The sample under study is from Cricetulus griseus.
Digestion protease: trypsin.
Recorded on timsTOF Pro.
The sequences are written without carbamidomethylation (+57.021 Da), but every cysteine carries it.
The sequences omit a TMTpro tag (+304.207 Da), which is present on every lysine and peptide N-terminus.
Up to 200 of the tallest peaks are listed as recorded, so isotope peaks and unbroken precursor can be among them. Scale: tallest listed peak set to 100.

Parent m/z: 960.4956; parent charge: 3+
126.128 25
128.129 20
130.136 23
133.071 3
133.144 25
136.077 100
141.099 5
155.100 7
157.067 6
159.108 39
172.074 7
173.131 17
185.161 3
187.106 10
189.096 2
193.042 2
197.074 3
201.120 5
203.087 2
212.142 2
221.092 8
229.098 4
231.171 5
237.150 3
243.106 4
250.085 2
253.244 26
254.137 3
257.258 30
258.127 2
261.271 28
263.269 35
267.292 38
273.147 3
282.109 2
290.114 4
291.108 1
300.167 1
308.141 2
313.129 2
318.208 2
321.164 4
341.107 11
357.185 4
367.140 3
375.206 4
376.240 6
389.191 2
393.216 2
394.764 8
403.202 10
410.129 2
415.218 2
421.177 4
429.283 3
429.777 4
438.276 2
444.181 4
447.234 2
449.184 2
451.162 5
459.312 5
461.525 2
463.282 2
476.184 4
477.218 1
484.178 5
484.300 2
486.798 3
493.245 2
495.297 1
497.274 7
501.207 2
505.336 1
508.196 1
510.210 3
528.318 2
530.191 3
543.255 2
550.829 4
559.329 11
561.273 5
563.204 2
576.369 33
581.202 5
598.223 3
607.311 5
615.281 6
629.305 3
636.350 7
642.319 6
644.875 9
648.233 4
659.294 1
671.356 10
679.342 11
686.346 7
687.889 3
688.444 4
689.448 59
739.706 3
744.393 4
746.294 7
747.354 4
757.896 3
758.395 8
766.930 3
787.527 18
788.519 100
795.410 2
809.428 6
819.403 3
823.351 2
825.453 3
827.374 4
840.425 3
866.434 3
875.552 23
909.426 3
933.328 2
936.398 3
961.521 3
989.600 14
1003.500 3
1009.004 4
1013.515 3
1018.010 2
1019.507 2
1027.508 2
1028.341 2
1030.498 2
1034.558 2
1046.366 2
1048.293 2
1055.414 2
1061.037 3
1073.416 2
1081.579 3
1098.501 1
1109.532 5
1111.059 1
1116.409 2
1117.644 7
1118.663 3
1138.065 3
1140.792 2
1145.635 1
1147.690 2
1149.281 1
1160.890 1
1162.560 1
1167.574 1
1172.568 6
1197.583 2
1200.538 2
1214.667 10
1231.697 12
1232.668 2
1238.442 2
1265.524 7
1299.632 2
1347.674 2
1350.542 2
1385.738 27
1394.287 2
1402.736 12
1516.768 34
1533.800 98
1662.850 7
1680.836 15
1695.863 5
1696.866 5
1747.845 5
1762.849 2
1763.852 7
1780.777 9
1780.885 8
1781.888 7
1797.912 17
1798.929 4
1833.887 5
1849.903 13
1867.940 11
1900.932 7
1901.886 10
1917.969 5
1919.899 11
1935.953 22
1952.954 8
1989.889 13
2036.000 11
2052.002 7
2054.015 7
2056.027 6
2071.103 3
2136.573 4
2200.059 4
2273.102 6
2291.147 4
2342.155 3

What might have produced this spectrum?
ASLLVSNQNGNMYTSSVYGSLASVL
Confidence: 99%

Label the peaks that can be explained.
| m/z | ion |
|---|---|
| 231.171 | y2 |
| 318.208 | y3 |
| 809.428 | y8 |
| 1762.849 | y17 |
| 463.282 | b2 |
| 576.369 | b3 |
| 689.448 | b4 |
| 788.519 | b5 |
| 875.552 | b6 |
| 989.600 | b7 |
| 1117.644 | b8 |
| 1231.697 | b9 |
| 1402.736 | b11 |
| 1533.800 | b12 |
| 1797.912 | b14 |
| 2291.147 | b19 |
| 1214.667 | b9-NH3 |
| 1385.738 | b11-NH3 |
| 1516.768 | b12-NH3 |
| 1780.885 | b14-NH3 |
| 1867.940 | b15-NH3 |
| 2054.015 | b17-NH3 |
| 2273.102 | b19-H2O |
| 187.106 | internal VS |
| 221.092 | internal YG |
| 444.181 | internal SNQN |
| 136.077 | immonium Y |
| 126.128 | reporter |
| 128.129 | reporter |
| 130.136 | reporter |
| 133.144 | reporter |
| 1781.888 | b14-NH3 isotope |
| 1798.929 | b14 isotope |

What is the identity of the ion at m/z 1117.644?
m/z 1117.644: b8, the first 8 residues (ASLLVSNQ), charge 1+.